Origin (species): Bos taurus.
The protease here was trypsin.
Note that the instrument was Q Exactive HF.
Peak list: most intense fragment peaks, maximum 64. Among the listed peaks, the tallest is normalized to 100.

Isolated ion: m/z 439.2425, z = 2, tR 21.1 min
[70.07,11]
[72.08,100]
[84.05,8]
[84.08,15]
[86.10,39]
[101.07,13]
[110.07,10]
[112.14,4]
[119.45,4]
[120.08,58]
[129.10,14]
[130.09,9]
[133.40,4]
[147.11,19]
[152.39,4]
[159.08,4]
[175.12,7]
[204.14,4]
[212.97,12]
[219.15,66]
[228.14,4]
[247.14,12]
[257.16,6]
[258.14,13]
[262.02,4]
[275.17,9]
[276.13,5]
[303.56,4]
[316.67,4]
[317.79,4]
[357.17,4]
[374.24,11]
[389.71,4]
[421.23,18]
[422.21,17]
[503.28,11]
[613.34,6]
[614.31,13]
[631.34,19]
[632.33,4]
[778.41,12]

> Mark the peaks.
y1	147.11
y2	275.17
y3	374.24
y4	503.28
y5	631.34
y6	778.41
y6++	389.71
b2	247.14
y1-H2O	129.10
y1-NH3	130.09
y2-H2O	257.16
y2-NH3	258.14
y5-H2O	613.34
y5-NH3	614.31
a2	219.15
int(VQ)	228.14
int(FQ)	276.13
immonium V	72.08
immonium E-H2O	84.05
immonium K-NH3	84.08
immonium Q	101.07
immonium F	120.08

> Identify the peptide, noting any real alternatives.
- VFQEVQK (high)

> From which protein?
Small ribosomal subunit protein uS15m (MRPS15, P82913), residues 212 to 218.

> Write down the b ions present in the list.
b2.